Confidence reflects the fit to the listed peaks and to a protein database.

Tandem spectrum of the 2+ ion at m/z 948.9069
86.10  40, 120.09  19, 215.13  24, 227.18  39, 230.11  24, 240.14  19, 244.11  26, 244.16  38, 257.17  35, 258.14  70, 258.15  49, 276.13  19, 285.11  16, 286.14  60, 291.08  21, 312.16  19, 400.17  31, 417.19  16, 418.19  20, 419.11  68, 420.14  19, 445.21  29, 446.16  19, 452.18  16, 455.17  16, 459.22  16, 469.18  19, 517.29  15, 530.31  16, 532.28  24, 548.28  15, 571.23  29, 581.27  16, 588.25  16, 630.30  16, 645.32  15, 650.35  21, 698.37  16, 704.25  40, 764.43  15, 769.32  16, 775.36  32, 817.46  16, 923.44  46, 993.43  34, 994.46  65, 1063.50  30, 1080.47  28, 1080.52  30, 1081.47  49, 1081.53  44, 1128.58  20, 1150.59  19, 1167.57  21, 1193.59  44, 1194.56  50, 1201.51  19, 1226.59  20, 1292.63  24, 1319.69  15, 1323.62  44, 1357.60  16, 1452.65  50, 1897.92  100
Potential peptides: {"(cam)-DLC(cam)EEISAFEDLENR": "35%"}
Interpreted peaks:
86.10  40 <?>, 120.09  19 <?>, 215.13  24 <?>, 227.18  39 <?>, 230.11  24 <?>, 240.14  19 <?>, 244.11  26 <?>, 244.16  38 <?>, 257.17  35 <?>, 258.14  70 <a2>, 258.15  49 <?>, 276.13  19 <?>, 285.11  16 <?>, 286.14  60 <b2>, 291.08  21 <?>, 312.16  19 <?>, 400.17  31 <?>, 417.19  16 <?>, 418.19  20 <?>, 419.11  68 <?>, 420.14  19 <?>, 445.21  29 <?>, 446.16  19 <b3>, 452.18  16 <?>, 455.17  16 <?>, 459.22  16 <?>, 469.18  19 <?>, 517.29  15 <?>, 530.31  16 <?>, 532.28  24 <?>, 548.28  15 <?>, 571.23  29 <?>, 581.27  16 <?>, 588.25  16 <?>, 630.30  16 <?>, 645.32  15 <?>, 650.35  21 <?>, 698.37  16 <?>, 704.25  40 <b5>, 764.43  15 <?>, 769.32  16 <?>, 775.36  32 <y6>, 817.46  16 <?>, 923.44  46 <?>, 993.43  34 <?>, 994.46  65 <?>, 1063.50  30 <?>, 1080.47  28 <?>, 1080.52  30 <y9>, 1081.47  49 <?>, 1081.53  44 <?>, 1128.58  20 <?>, 1150.59  19 <?>, 1167.57  21 <?>, 1193.59  44 <y10>, 1194.56  50 <?>, 1201.51  19 <?>, 1226.59  20 <?>, 1292.63  24 <?>, 1319.69  15 <?>, 1323.62  44 <?>, 1357.60  16 <?>, 1452.65  50 <?>, 1897.92  100 <?>

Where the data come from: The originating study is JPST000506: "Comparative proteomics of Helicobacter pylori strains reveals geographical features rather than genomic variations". The sample: organism: Helicobacter pylori. Protease: trypsin.